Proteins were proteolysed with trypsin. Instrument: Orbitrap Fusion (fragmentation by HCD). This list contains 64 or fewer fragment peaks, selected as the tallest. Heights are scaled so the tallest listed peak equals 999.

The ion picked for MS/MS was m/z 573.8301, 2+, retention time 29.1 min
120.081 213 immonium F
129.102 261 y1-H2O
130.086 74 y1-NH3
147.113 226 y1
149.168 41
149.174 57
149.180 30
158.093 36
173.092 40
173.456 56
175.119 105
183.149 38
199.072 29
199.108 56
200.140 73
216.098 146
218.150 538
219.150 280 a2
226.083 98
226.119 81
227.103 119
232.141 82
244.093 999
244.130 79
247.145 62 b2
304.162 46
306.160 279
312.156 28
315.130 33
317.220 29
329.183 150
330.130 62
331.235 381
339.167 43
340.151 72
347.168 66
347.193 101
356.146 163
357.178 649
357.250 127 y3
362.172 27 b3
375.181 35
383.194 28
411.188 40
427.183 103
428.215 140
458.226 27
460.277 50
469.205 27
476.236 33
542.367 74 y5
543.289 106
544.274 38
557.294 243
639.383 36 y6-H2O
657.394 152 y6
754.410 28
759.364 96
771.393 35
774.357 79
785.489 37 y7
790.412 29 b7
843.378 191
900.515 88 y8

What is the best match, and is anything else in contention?
FVDKDGKPIK, probability 0.99

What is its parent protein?
Nickel transporter (HMPREF0397_1681, D5REP6), residues 179 to 188.

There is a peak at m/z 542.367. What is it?
mz=542.367; ion=y5; description=the last 5 residues (GKPIK), charge 1+